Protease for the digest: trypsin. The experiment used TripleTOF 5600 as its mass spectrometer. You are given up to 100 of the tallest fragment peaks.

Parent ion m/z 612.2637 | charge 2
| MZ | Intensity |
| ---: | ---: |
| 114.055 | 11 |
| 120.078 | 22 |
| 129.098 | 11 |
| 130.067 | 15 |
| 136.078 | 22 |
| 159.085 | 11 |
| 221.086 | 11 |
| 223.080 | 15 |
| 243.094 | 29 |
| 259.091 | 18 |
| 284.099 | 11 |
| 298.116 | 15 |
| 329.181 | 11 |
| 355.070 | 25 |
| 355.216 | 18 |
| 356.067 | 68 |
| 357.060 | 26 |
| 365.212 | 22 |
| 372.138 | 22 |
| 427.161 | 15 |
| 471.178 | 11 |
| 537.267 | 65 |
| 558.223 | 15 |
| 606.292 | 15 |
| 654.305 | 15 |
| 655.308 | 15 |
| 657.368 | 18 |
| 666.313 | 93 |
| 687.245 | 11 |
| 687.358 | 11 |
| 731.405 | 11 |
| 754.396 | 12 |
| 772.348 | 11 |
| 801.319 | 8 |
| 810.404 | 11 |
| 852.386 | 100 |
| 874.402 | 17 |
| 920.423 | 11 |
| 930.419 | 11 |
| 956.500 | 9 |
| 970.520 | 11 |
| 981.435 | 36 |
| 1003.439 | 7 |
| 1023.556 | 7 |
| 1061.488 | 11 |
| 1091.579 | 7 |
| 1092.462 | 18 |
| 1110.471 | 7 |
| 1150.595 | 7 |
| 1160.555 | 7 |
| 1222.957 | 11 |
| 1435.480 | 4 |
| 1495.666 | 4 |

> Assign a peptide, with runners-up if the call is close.
[Acetyl]-AEEWEGDFAK, 99%

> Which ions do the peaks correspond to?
{"852.386": "y(7)", "666.313": "y(6)", "537.267": "y(5)", "981.435": "y(8)", "243.094": "b(2)", "365.212": "y(3)", "372.138": "b(3)", "120.078": "imm. F", "1092.462": "y(9)-H2O", "259.091": "int. EE", "558.223": "b(4)", "114.055": "b(1)", "1110.471": "y(9)"}

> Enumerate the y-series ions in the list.
y3, y5, y6, y7, y8 and y9.

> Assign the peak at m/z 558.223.
The m/z 558.223 peak is b(4), meaning the first 4 residues (AEEW), charge 1+.

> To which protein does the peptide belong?
Adenosine 5'-monophosphoramidase HINT3 (HINT3, A0A8D0JUM2), residues 2 to 11.

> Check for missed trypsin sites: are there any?
Zero missed sites.